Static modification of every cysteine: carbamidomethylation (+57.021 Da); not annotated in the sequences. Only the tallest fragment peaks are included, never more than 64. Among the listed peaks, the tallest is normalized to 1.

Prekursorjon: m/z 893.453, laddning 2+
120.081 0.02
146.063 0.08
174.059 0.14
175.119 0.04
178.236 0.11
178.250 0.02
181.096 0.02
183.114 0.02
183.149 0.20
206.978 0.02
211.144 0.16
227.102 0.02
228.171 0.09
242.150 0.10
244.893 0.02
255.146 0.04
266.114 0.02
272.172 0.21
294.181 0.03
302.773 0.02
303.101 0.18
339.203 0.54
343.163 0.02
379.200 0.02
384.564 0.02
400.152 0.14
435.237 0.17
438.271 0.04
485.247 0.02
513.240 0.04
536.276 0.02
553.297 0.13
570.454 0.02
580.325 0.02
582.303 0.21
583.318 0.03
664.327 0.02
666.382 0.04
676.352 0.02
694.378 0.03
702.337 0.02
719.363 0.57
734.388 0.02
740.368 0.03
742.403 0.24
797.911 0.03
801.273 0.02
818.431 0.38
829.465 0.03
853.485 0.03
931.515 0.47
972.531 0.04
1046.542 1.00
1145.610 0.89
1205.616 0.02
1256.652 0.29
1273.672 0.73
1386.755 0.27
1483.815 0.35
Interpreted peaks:
175.12 → y1
272.17 → y2
435.24 → y3
582.30 → y4
719.36 → y5
818.43 → y6
931.52 → y7
1046.54 → y8
1145.61 → y9
1273.67 → y10
1386.76 → y11
1483.82 → y12
742.40 → y12(2+)
174.06 → b1
303.10 → b2
400.15 → b3
513.24 → b4
740.37 → b6
255.15 → y2-NH3
702.34 → y5-NH3
1256.65 → y10-NH3
146.06 → a1
485.25 → a4
183.15 → internal-PL-CO
211.14 → internal-PL
227.10 → internal-EP
242.15 → internal-LQ
339.20 → internal-PLQ
343.16 → internal-QVD
438.27 → internal-PLQV
553.30 → internal-PLQVD
666.38 → internal-PLQVDI
120.08 → Imm-F
Interpretation: [Acetyl]-MEPLQVDIVHFYPR (prob. 99%)
Modifications: acetylation on the N-terminus; Bonds covered: 13 of 13; Protein match: Hemocyte protein-glutamine gamma-glutamyltransferase-like (LOC113502570, A0A7E5WGY8); Location: 1-14; Measured neutral mass: 1784.891 Da

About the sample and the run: The study covers Spodoptera frugiperda and Trichoplusia ni. Experimental condition: strain: High Five; material: cells; extract: tryptic peptides, high pH reversed-phase prefractionated; method: MaxQuant Andromeda peak list, HCD FTMS. Enzyme: trypsin. Charge deconvolution was applied to those fragments whose charge was readable.